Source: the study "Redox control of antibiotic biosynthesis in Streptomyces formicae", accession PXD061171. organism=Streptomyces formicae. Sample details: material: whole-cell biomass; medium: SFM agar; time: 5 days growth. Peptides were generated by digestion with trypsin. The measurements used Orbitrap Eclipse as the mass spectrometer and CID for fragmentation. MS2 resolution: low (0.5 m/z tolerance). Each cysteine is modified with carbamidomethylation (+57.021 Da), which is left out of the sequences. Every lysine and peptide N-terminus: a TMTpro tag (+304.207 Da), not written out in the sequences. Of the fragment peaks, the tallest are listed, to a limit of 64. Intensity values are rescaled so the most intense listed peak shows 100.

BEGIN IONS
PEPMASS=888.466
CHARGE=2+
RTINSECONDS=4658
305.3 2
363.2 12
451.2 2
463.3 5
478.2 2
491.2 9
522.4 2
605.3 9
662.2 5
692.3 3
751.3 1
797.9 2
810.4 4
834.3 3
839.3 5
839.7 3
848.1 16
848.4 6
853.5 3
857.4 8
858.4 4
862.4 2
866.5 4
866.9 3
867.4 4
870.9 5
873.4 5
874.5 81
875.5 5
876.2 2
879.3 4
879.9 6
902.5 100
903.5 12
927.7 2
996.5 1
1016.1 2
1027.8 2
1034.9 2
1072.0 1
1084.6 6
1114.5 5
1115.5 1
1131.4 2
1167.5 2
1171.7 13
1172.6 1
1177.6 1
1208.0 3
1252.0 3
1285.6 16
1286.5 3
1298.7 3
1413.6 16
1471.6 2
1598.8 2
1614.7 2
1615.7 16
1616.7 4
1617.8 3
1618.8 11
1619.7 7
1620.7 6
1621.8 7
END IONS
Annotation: y3+ +TSR (363.2), y4+ +D (478.2), y6+ +TI (692.3), y8+ +PL (902.5), y10+ +PD (1114.5), y11+ +G (1171.7), y12+ +N (1285.6), b1+ +W (491.2), b2+ +N (605.3), b3+ +G (662.2), b5+ +PD (874.5), b7+ +PL (1084.6), b9+ +TI (1298.7), b10+ +D (1413.6), b5-NH3+ (857.4), b8-H2O+ (1167.5), a1+ (463.3), b5-NH3+ isotope (858.4), b5+ isotope (875.5), y8+ isotope (903.5), y10+ isotope (1115.5), y11+ isotope (1172.6), y12+ isotope (1286.5)
Best hit: WNGPDPLTIDTSR
How sure: confident, 99%
Lower-ranked matches: none close
Backbone bonds with an ion: 7 of 12; Protein: Bifunctional protein (KY5_1314c, A0A291Q3Z8); Residues: 208-220; Taxon: Streptomyces formicae; Neutral mass: 1774.917 Da; Order taken from the database: P4-D5, P6-L7, T8-I9, T11-R13